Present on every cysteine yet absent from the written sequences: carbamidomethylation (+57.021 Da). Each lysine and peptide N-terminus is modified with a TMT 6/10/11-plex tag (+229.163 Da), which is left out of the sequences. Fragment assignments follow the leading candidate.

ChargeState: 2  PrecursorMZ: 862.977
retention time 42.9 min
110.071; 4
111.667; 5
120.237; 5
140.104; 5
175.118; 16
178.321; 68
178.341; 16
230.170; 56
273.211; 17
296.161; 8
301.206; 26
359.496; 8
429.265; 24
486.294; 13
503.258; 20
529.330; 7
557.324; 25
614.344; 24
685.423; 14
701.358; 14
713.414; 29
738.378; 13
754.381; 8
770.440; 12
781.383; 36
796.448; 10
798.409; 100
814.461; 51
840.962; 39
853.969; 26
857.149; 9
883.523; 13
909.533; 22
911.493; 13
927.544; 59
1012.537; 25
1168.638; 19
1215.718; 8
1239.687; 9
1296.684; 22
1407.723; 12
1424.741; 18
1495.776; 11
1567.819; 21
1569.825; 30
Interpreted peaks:
- y8, 798.41
- b8, 927.54
- intact tag, 230.17
- b7, 814.46
- y8-NH3, 781.38
- b6, 713.41
- precursor-H2O 2+, 853.97
- b1, 301.21
- y10, 1012.54
- b4, 557.32
- b2, 429.27
- b5, 614.34
- y14, 1296.68
- b8-H2O, 909.53
- y5, 503.26
- y12, 1168.64
- y15, 1424.74
- a1, 273.21
- y1, 175.12
- a6, 685.42
- y7, 701.36
- y9, 911.49
- y15-NH3, 1407.72
- b7-H2O, 796.45
- internal PPT, 296.16
- a4, 529.33
First choice: AQGAGVTLPPTPSGSR
ID confidence: 99%
Formula: C71[13C]4H126N21[15N]O24
Theoretical neutral mass: 1723.9420 Da
Bond coverage: 10 of 15
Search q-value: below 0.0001
From protein: Pyridoxal-dependent decarboxylase domain-containing protein 1 (PDXDC1, Q6P996)
Position in protein: 681-696
Neutral mass: 1723.939 Da

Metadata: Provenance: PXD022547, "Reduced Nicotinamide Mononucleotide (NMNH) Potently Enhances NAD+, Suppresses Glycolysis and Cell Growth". The sample was sourced from Homo sapiens. Sample conditions: material: cultured cells. Proteins were cut into peptides with trypsin. Instrument used: Orbitrap Fusion Lumos. Fragmentation used: HCD.